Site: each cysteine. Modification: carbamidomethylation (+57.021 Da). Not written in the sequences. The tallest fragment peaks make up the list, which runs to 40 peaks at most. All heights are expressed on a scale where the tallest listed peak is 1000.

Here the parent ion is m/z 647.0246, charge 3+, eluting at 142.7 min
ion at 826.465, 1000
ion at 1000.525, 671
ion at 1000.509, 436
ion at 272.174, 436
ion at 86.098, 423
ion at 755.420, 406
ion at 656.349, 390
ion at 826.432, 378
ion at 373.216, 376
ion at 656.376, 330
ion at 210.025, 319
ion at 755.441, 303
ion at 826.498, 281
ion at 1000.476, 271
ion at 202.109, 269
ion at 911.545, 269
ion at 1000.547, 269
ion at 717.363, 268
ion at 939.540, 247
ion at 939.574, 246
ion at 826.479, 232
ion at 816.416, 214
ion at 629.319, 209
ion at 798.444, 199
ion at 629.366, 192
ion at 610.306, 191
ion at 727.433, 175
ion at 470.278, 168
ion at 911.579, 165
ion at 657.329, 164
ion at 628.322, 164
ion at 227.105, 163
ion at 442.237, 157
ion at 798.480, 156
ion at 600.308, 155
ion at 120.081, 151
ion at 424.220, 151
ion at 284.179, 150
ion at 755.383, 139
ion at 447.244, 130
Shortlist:
#1 RLAEWVAIPSVSAWPEK (99%)
Calculated mass: 1938.0363 Da
Precursor error: +8.1 ppm
Intensity explained: 48%
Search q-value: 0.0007
Order taken from the database: R1-E4, P9-S10, S12-W14, P15-K17
Explained peaks: 86.10 [Imm-L/I] | 227.11 [int(PE)] | 373.22 [y3+] | 442.24 [int(PSVSA)] | 470.28 [b4+] | 656.35 [b5+] | 717.36 [y6+] | 727.43 [a6+] | 755.42 [b6+] | 798.44 [y7-H2O+] | 816.42 [y7+] | 826.43 [y15-H2O++] | 826.47 [b7+] | 911.55 [a8+] | 939.54 [b8+] | 1000.51 [y9+]

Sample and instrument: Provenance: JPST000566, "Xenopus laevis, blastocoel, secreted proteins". Sample from Xenopus laevis. For digestion, trypsin was used.